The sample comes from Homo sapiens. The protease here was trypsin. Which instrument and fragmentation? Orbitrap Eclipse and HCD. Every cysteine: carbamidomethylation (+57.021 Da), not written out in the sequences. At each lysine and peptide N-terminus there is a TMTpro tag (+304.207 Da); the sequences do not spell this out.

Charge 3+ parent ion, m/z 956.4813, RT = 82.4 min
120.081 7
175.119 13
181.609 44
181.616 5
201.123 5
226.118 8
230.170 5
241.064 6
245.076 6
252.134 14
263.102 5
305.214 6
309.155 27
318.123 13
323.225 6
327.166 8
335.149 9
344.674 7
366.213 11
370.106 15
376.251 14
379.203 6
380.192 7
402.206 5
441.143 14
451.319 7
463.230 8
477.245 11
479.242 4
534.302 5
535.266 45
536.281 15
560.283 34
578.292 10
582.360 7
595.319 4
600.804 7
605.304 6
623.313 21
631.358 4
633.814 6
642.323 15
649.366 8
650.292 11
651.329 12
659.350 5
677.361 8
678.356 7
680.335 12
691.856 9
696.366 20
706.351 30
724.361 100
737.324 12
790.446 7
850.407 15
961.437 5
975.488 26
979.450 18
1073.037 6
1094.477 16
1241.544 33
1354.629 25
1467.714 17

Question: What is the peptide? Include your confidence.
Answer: ACSTPPGPQTVLIFDELSDSLCR (firm)

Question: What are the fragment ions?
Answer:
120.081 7 Imm-F
175.119 13 y1
181.609 44 unassigned
181.616 5 unassigned
201.123 5 TV internal
226.118 8 PQ internal
230.170 5 unassigned
241.064 6 unassigned
245.076 6 DE internal
252.134 14 PPG internal
263.102 5 FD internal
305.214 6 tag ion
309.155 27 PQT-18 internal
318.123 13 y2-17
323.225 6 unassigned
327.166 8 PQT internal
335.149 9 y2
344.674 7 unassigned
366.213 11 unassigned
370.106 15 unassigned
376.251 14 b1
379.203 6 unassigned
380.192 7 PGPQ internal
402.206 5 unassigned
441.143 14 unassigned
451.319 7 unassigned
463.230 8 unassigned
477.245 11 PPGPQ internal
479.242 4 unassigned
534.302 5 unassigned
535.266 45 y4
536.281 15 b2
560.283 34 unassigned
578.292 10 PPGPQT internal
582.360 7 unassigned
595.319 4 a3
600.804 7 unassigned
605.304 6 b3-18
623.313 21 b3
631.358 4 unassigned
633.814 6 unassigned
642.323 15 unassigned
649.366 8 unassigned
650.292 11 y5
651.329 12 unassigned
659.350 5 unassigned
677.361 8 unassigned
678.356 7 unassigned
680.335 12 unassigned
691.856 9 unassigned
696.366 20 a4
706.351 30 b4-18
724.361 100 b4
737.324 12 y6
790.446 7 unassigned
850.407 15 y7
961.437 5 y8-18
975.488 26 b7
979.450 18 y8
1073.037 6 unassigned
1094.477 16 y9
1241.544 33 y10
1354.629 25 y11
1467.714 17 y12

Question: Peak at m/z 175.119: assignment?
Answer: m/z 175.119 = y1; the last residue (R), charge 1+.

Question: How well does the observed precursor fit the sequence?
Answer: theoretical_mz=956.4795; error=+1.9 ppm.